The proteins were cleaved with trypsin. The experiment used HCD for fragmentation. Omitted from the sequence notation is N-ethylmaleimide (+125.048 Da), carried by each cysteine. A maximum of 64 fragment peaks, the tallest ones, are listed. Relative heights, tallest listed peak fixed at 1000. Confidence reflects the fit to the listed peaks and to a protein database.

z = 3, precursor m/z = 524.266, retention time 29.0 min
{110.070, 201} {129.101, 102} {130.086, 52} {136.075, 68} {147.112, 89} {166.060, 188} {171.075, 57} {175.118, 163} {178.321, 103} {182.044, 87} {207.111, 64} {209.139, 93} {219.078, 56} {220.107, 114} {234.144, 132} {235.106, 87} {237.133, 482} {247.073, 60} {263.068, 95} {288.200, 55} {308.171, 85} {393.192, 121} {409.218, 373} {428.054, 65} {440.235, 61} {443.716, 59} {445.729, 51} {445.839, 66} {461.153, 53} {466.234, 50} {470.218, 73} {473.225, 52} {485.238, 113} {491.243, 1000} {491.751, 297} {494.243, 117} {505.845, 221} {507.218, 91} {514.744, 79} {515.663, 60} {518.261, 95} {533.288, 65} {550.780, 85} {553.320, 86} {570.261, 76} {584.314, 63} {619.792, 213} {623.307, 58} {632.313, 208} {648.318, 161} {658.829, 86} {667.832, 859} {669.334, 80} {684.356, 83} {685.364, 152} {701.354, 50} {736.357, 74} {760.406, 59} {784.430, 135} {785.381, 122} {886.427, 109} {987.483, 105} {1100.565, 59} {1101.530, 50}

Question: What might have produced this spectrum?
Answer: VHAYLTTHDAEVSK
Chance of being right: 99%

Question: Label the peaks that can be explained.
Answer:
m/z 110.070: imm(H)
m/z 129.101: y1-H2O
m/z 130.086: y1-NH3
m/z 136.075: imm(Y)
m/z 147.112: y1
m/z 207.111: AY-CO internal
m/z 209.139: a2
m/z 234.144: y2
m/z 235.106: AY internal
m/z 237.133: b2
m/z 308.171: b3
m/z 393.192: y7²⁺
m/z 443.716: y8²⁺
m/z 485.238: y9-H2O²⁺
m/z 491.243: y13³⁺
m/z 494.243: y9²⁺
m/z 518.261: precursor-H2O³⁺
m/z 533.288: y5
m/z 550.780: y10²⁺
m/z 584.314: b5
m/z 619.792: b11²⁺
m/z 623.307: y11-H2O²⁺
m/z 632.313: y11²⁺
m/z 648.318: y6
m/z 658.829: y12-H2O²⁺
m/z 667.832: y12²⁺
m/z 669.334: b12²⁺
m/z 685.364: b6
m/z 736.357: y13²⁺
m/z 785.381: y7
m/z 886.427: y8
m/z 987.483: y9
m/z 1100.565: y10